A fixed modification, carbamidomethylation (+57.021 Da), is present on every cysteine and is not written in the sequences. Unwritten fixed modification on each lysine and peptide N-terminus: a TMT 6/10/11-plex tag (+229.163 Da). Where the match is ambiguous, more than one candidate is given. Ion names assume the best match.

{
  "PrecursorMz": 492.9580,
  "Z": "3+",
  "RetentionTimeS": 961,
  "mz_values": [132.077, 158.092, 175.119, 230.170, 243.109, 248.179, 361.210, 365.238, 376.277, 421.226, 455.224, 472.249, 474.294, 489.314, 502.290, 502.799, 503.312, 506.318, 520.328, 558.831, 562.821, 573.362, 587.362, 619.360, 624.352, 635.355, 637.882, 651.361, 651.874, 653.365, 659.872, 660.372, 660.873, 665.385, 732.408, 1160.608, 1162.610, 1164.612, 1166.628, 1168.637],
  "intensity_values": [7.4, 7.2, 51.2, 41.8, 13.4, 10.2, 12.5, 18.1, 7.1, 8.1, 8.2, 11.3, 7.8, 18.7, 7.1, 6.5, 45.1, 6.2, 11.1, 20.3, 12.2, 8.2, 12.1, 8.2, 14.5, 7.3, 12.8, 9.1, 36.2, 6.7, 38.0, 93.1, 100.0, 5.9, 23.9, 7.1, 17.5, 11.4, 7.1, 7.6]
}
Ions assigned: 175.12 is y(1) +R | 472.25 is y(4) +PAE | 502.29 is y(7)^2+ +SSK | 558.83 is y(8)^2+ +L | 361.21 is b(1) +M | 474.29 is b(2) +L | 503.31 is b(5)^2+ +SSK | 587.36 is b(7)^2+ +PA | 651.87 is b(8)^2+ +E | 158.09 is y(1)-NH3 | 455.22 is y(4)-NH3 | 230.17 is cleaved tag
Possible peptides: {"MLSSKPAER": 0.99}
Modifications: only the fixed ones
Molecular formula: C58[13C]8H115N15[15N]2O18S
Precursor error: -1.0 ppm
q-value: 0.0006

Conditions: The sample under study is from Arabidopsis thaliana. Sample details: material: seedling. Proteins were proteolysed with trypsin. Precursors were fragmented using HCD; instrument: Q Exactive.